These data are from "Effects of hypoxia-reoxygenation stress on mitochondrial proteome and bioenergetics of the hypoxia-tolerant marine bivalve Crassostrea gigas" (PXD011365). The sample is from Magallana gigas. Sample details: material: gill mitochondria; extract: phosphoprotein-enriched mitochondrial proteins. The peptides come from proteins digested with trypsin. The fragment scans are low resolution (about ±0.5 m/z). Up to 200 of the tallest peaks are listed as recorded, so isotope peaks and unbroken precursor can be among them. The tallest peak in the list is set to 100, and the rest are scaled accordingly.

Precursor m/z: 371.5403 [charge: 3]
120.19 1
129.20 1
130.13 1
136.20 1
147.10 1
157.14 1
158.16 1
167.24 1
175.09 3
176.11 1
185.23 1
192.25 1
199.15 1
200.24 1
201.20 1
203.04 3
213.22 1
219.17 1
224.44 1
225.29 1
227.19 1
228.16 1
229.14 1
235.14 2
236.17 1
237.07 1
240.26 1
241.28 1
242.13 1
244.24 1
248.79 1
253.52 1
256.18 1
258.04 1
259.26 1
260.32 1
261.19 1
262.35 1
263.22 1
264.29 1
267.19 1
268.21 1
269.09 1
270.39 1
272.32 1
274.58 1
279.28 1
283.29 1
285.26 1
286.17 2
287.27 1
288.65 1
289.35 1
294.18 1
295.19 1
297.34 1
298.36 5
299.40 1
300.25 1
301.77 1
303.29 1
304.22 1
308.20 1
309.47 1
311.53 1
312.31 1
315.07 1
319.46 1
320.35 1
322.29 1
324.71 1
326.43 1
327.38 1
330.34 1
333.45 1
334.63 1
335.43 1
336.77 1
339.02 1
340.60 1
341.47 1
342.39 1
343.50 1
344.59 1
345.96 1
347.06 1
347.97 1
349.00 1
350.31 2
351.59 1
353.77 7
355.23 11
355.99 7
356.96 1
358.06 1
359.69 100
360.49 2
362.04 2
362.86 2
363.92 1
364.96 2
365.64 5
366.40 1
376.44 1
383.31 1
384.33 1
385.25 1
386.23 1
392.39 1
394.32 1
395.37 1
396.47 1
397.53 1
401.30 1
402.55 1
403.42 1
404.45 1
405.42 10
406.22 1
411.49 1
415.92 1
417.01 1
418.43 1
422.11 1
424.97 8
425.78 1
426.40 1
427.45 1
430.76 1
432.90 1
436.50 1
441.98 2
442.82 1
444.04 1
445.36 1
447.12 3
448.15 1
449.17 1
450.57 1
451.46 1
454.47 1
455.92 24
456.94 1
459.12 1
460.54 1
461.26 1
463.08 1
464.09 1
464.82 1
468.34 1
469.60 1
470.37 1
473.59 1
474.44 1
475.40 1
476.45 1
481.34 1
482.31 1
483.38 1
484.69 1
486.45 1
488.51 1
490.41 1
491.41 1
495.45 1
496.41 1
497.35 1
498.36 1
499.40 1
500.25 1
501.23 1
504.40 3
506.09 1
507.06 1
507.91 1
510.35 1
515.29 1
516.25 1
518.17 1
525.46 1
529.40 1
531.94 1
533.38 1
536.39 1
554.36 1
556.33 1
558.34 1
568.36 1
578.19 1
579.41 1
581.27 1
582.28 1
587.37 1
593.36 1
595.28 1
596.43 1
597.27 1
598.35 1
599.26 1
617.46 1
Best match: DSTVLTIAHR, probability 99%
Modifications: none; Elemental formula: C47H81N15O16; Calculated monoisotopic mass: 1111.5986 Da; Error: +0.4 ppm; Backbone bonds with an ion: 2 of 9; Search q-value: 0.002; Precursor neutral mass: 1111.599 Da; Stretches of unproven order: D1-S2, V4-R10
Fragment annotation: 203.04 = b2, 405.42 = y7(2+), 455.92 = y8(2+)